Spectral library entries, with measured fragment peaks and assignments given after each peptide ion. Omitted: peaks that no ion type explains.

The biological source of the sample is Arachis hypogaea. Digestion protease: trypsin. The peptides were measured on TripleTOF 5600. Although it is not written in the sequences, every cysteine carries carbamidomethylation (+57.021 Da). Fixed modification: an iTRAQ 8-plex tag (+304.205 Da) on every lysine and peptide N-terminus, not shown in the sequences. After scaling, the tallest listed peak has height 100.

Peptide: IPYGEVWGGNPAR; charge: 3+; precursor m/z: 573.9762
159.089 45 Imm-W
175.116 19 y1+
221.091 3 internal-YG
229.126 5 y4++
233.126 17 internal-PY-CO
261.122 9 internal-PY
301.131 2 internal-WGG
305.209 21 tag ion
318.146 14 internal-PYG
326.180 23 y3-NH3+
343.208 12 y3+
350.135 4 internal-YGE
390.299 12 a1+
415.169 2 internal-WGGN
418.294 100 b1+
440.226 6 y4-NH3+
447.189 11 internal-PYGE
514.273 12 y5+
554.273 2 y6-NH3+
571.299 77 y6+
735.430 4 b4+
740.347 6 y7-NH3+
757.380 64 y7+
856.452 6 y8+
864.468 4 b5+
963.540 3 b6+
1042.504 4 y10+
Confidence: secure

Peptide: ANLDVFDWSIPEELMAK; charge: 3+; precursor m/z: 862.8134
305.216 39 tag ion
451.323 100 y1+
490.293 49 b2+
522.345 43 y2+
603.382 33 b3+
718.398 88 b4+
766.494 40 y4+
817.472 86 b5+
1079.553 67 b7+
1121.620 61 y7+
1447.775 32 b10-H2O+
Confidence: secure

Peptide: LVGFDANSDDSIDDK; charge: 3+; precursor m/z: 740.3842
305.212 61 tag ion
390.305 28 a1+
418.302 96 b1+
451.323 100 y1+
489.368 29 a2+
517.357 93 b2+
681.369 96 y3+
721.453 72 b4+
794.456 54 y4+
996.526 27 y6+
1223.631 77 b9+
Confidence: secure